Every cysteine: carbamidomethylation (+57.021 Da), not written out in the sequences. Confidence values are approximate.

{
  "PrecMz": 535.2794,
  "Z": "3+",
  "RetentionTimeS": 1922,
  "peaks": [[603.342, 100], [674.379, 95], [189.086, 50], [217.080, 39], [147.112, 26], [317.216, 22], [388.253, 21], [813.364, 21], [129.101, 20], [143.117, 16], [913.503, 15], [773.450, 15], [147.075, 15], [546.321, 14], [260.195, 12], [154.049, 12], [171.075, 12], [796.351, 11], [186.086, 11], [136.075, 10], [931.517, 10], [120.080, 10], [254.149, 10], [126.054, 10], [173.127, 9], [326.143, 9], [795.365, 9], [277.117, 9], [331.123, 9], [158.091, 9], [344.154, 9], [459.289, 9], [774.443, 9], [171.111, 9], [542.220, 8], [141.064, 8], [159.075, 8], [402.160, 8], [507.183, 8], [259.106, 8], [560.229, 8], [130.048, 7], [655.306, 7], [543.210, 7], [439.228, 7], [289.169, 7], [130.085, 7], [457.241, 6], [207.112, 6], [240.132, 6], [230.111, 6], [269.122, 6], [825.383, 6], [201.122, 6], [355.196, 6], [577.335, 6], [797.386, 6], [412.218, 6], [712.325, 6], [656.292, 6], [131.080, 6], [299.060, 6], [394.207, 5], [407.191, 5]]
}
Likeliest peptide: SENAGTLGTVAGSAAGLK
Probability: 99%
Alternatives: nothing close
Calculated monoisotopic mass: 1602.8213 Da
Precursor error: -3.1 ppm
Share of listed intensity explained: 72%
Bonds covered: 14 of 17
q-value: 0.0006
Source protein: Multifunctional protein CAD (CAD, P27708)
Position in protein: 1539-1556
Taxon: Homo sapiens
Peptide ends: one end was not made by the enzyme
Residues whose order the peaks leave open: S1-E2, G5-T6, G8-T9
Peak assignments:
147.112 y1
260.195 y2
317.216 y3
388.253 y4
459.289 y5
546.321 y6
603.342 y7
674.379 y8
773.450 y9
931.517 y11
217.080 b2
331.123 b3
402.160 b4
560.229 b6
129.101 y1-H2O
130.085 y1-NH3
913.503 y11-H2O
542.220 b6-H2O
655.306 b7-H2O
712.325 b8-H2O
813.364 b9-H2O
189.086 a2
131.080 int GT-CO
141.064 int GT-H2O
143.117 int LG-CO
158.091 int NA-CO
159.075 int GT
171.111 int LG
173.127 int TV-CO
186.086 int NA
201.122 int TV
230.111 int AGT
344.154 int NAGT

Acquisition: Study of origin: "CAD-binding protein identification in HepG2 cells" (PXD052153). The analysed material came from Homo sapiens. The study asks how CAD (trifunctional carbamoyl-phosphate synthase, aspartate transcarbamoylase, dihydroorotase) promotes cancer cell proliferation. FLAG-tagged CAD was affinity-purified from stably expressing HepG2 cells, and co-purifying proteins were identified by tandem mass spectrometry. Proteolysis: trypsin. Fragmentation by HCD; spectra measured on Q Exactive.